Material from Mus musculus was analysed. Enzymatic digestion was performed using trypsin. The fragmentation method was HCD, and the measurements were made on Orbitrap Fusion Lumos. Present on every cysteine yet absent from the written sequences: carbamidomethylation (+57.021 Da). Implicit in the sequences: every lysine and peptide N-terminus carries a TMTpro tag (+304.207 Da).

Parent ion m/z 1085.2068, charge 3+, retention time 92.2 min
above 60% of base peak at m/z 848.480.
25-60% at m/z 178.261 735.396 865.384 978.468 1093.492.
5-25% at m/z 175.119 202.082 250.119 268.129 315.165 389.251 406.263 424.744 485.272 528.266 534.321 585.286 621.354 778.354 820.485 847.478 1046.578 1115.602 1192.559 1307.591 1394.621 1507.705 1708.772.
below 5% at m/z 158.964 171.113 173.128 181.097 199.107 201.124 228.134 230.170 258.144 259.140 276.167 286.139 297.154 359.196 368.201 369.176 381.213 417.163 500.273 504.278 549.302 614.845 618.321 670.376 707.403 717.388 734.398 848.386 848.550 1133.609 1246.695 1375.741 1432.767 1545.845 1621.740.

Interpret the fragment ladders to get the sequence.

The precursor at m/z 1085.2068 with charge 3+ has a neutral mass of 3252.599 Da.

Stepping through the y ions from the C-terminus, beginning from water plus a proton (19.018):
y1 175.119: +156.101 = R
y2 276.167: +101.048 = T
y3 389.251: +113.084 = L/I
y4 504.278: +115.027 = D
y5 618.321: +114.043 = N
y6 778.354: +160.033 = C(+57.02)
y7 865.384: +87.030 = S
y8 978.468: +113.084 = L/I
y9 1093.492: +115.024 = D
y10 1192.559: +99.067 = V
y11 1307.591: +115.032 = D
y12 1394.621: +87.030 = S
y13 1507.705: +113.084 = L/I
y14 1621.740: +114.035 = N
y15 1708.772: +87.032 = S
Intact peptide (MH+) less the final y ion: 1544.83 = residues not identified by this step

b series, read from the N-terminus, starting from a proton (1.007):
b1 406.263: +405.256 = T with the terminal +304.21
b2 534.321: +128.058 = Q
b3 621.354: +87.033 = S
b4 735.396: +114.042 = N
b5 848.480: +113.084 = L/I
b7 1046.578: +198.098 = a gap (could be P + T, in either order)
b8 1133.609: +87.031 = S
b9 1246.695: +113.086 = L/I
b10 1375.741: +129.046 = E
b11 1432.767: +57.026 = G
b12 1545.845: +113.078 = L/I

These singly charged ions give only part of the sequence: TQSNL{198.098}SLEGLSNLSDVDLSCNDLTR. Any L could be I.

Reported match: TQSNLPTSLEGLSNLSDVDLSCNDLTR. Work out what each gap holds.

198.098 = PT (calculated 198.100)
Total: 3252.610 Da calculated, 3252.599 Da from the precursor.

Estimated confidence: 90%
Peak assignments:
mz,ion
848.480,b5+
735.396,b4+
978.468,y8+
1093.492,y9+
865.384,y7+
1394.621,y12+
1192.559,y10+
820.485,a5+
389.251,y3+
778.354,y6+
175.119,y1+
1046.578,b7+
268.129,int. PTS-H2O
534.321,b2+
1307.591,y11+
1115.602,b8-H2O+
528.266,int. PTSLE
1708.772,y15+
585.286,int. PTSLEG
621.354,b3+
1507.705,y13+
202.082,int. SN
315.165,int. SNL
406.263,b1+
1246.695,b9+
1375.741,b10+
1432.767,b11+
201.124,int. SL
1133.609,b8+
717.388,b4-H2O+
1545.845,b12+
171.113,int. GL
618.321,y5+
707.403,a4+
1621.740,y14+
276.167,y2+
199.107,int. PT
228.134,int. NL
286.139,int. PTS
181.097,int. PT-H2O
258.144,int. GLS
297.154,int. SNL-H2O
259.140,y2-NH3+
417.163,int. SDVD
173.128,int. SL-CO
504.278,y4+